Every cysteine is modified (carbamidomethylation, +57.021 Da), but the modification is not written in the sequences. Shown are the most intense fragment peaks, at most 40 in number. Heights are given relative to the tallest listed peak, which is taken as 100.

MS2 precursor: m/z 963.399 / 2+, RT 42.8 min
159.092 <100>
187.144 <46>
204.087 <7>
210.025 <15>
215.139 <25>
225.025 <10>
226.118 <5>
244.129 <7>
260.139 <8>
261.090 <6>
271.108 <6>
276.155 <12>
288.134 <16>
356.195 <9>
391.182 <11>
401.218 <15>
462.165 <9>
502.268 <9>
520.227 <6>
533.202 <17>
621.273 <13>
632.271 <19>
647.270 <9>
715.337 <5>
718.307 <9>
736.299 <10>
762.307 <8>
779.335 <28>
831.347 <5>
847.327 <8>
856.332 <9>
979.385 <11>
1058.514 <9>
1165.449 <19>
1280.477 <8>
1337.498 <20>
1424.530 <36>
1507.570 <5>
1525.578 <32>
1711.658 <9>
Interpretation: TLWTSGDGENEDTEDKE
Estimated confidence: confident, 99%
Modified residues: none
Formula: C78H116N20O37
Monoisotopic mass: 1924.7810 Da
Bonds covered: 12 of 16
Protein match: 14-3-3 domain-containing protein (PLOB_00036840, A0ABN8SBA4)
Species: Porites lobata
Termini: one end was not made by the enzyme
Order taken from the database: T1-L2, G8-E9, N10-E11, K16-E17
Ions assigned:
159.092 <100> imm(W)
187.144 <46> a2
204.087 <7> ?
210.025 <15> ?
215.139 <25> b2
225.025 <10> ?
226.118 <5> ?
244.129 <7> int(DK)
260.139 <8> int(WT-28)
261.090 <6> ?
271.108 <6> ?
276.155 <12> y2
288.134 <16> int(WT)
356.195 <9> ?
391.182 <11> y3
401.218 <15> b3
462.165 <9> ?
502.268 <9> b4
520.227 <6> y4
533.202 <17> ?
621.273 <13> y5
632.271 <19> ?
647.270 <9> ?
715.337 <5> ?
718.307 <9> ?
736.299 <10> y6
762.307 <8> ?
779.335 <28> ?
831.347 <5> ?
847.327 <8> y7-18
856.332 <9> y15^2
979.385 <11> y8
1058.514 <9> ?
1165.449 <19> y10
1280.477 <8> y11
1337.498 <20> y12
1424.530 <36> y13
1507.570 <5> y14-18
1525.578 <32> y14
1711.658 <9> y15

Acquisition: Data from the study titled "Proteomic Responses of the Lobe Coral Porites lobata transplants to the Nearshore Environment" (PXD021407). organism=Porites lobata. Sample conditions: material: coral fragment; extract: host S9 post-mitochondrial protein fraction, tryptic digest. Digest: trypsin. The measurements used Q Exactive as the mass spectrometer and HCD for fragmentation.